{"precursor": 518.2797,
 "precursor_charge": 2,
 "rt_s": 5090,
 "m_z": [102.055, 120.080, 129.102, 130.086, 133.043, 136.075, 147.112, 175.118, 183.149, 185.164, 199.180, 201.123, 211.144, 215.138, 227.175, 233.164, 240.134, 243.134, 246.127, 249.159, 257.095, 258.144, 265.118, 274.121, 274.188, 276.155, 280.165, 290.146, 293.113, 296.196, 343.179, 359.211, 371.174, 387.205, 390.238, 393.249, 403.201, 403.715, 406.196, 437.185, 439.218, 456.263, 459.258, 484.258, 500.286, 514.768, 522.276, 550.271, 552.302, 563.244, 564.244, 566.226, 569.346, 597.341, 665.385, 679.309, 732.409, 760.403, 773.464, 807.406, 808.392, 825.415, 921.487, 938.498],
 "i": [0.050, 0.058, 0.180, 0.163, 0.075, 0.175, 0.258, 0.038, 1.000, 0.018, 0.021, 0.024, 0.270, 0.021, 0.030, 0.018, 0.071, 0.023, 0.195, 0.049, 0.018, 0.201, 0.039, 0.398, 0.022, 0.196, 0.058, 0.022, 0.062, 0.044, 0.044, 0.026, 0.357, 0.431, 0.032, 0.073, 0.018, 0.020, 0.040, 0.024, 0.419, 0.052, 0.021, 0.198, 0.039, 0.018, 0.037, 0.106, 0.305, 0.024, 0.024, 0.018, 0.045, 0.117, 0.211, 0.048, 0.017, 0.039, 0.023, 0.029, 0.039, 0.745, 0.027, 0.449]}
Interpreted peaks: 147.112 = y1 +K; 276.155 = y2 +E; 439.218 = y3 +Y; 552.302 = y4 +L; 665.385 = y5 +I; 825.415 = y6 +C[Carbamidomethyl]; 938.498 = y7 +L; 211.144 = b2 +PL; 371.174 = b3 +C[Carbamidomethyl]; 484.258 = b4 +I; 597.341 = b5 +L; 760.403 = b6 +Y; 129.102 = y1-H2O; 130.086 = y1-NH3; 258.144 = y2-H2O; 807.406 = y6-H2O; 808.392 = y6-NH3; 183.149 = a2; 343.179 = a3; 456.263 = a4; 569.346 = a5; 732.409 = a6; 199.180 = int. IL-CO; 227.175 = int. IL; 246.127 = int. LC[Carbamidomethyl]-CO; 265.118 = int. YE-CO; 274.121 = int. LC[Carbamidomethyl]; 293.113 = int. YE; 387.205 = int. LC[Carbamidomethyl]I; 390.238 = int. ILY; 406.196 = int. LYE; 500.286 = int. LC[Carbamidomethyl]IL; 550.271 = int. C[Carbamidomethyl]ILY; 102.055 = imm. E; 133.043 = imm. C(cam); 136.075 = imm. Y
Possible sequences:
1) PLC[Carbamidomethyl]ILYEK	very strong, 99%
Modifications: carbamidomethylation on C3
Formula: C48H78N10O13S
Precursor error: -2.1 ppm
Backbone bonds with an ion: 7 of 7
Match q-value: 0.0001
From protein: Protein-glutamine gamma-glutamyltransferase 2 (TGM2, P21980)
Residues: 543-550
Species: Homo sapiens
Observed mass: 1034.545 Da
Stretches of unproven order: none

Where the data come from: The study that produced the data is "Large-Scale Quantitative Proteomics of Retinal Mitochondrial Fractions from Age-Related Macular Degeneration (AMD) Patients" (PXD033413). The analysed material came from Homo sapiens. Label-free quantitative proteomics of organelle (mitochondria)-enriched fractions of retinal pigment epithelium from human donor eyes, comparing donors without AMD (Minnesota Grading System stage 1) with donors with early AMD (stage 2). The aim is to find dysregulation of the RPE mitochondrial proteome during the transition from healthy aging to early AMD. Recorded for this sample: material: retinal pigment epithelium, organelle-enriched fraction; clinical group: early AMD (Minnesota Grading System stage 2). Protease used: trypsin. Analysis was carried out on Orbitrap Fusion Lumos.